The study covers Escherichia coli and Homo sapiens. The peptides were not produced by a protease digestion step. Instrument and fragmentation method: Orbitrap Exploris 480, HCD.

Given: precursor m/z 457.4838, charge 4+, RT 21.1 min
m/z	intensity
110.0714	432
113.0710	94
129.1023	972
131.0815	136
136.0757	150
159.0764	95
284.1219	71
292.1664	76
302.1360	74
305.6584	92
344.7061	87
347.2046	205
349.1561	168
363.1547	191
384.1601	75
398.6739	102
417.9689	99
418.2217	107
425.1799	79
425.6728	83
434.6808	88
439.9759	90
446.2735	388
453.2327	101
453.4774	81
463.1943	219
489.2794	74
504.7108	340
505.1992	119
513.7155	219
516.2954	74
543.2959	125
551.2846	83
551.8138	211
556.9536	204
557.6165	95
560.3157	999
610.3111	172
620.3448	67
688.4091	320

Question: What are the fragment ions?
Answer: 110.0714 -> Imm-H, 131.0815 -> a(2)+, 136.0757 -> Imm-Y, 159.0764 -> b(2)+, 284.1219 -> internal-AET-H2O, 302.1360 -> internal-AET, 344.7061 -> y(6)++, 347.2046 -> y(3)+, 363.1547 -> b(6)++, 398.6739 -> b(7)++, 417.9689 -> y(14)++++, 418.2217 -> y(14)++++ isotope, 425.1799 -> b(4)+, 446.2735 -> y(4)+, 453.2327 -> precursor-NH3++++, 463.1943 -> b(8)++, 504.7108 -> b(9)-H2O++, 513.7155 -> b(9)++, 516.2954 -> y(9)++, 543.2959 -> y(5)-NH3+, 551.8138 -> y(10)++, 556.9536 -> y(14)+++, 560.3157 -> y(5)+, 620.3448 -> y(11)++, 688.4091 -> y(6)+

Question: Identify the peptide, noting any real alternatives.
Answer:
1. GTHEYHAETIKNVRTA: 99%